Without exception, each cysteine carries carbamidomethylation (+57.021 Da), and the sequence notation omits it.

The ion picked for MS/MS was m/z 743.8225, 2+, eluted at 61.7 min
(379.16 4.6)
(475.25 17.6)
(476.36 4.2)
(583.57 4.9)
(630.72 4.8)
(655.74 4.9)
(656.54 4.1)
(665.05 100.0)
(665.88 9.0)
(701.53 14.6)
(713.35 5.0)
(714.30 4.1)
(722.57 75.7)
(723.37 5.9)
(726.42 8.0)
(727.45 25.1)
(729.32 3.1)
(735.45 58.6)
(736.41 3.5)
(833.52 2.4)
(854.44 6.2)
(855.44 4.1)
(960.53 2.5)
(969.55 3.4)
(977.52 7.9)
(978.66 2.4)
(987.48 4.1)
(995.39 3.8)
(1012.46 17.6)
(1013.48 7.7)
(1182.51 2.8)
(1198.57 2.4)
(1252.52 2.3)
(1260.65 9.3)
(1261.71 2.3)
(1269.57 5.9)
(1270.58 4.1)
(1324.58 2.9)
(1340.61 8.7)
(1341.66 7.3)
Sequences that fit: {"(carb)-DYGMGSSRDWAAK": "85%", "something unlisted": "15%"}
Formula: C62H91N19O22S
Calculated monoisotopic mass: 1485.6307 Da
Error: -0.2 ppm
Matched intensity: 46%
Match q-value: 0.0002
Protein: Aconitate hydratase A (citB, P09339)
Location: 787-799
Marked peaks: [(475.25, "y4"), (833.52, "y7"), (977.52, "y9"), (583.57, "y11 2+"), (665.05, "y12 2+"), (379.16, "b3"), (1012.46, "b9"), (1198.57, "b10"), (1269.57, "b11"), (1340.61, "b12"), (729.32, "y6-NH3"), (960.53, "y9-NH3"), (995.39, "b9-NH3"), (1252.52, "b11-NH3"), (713.35, "a7"), (476.36, "y4 M+1"), (978.66, "y9 M+1"), (1013.48, "b9 M+1"), (1270.58, "b11 M+1"), (1341.66, "b12 M+1")]

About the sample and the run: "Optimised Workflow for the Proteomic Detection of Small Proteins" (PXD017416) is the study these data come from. The sample derives from Bacillus subtilis subsp. subtilis str. 168. Digestion: trypsin. The fragments were produced by CID. Fragment tolerance: 0.5 m/z.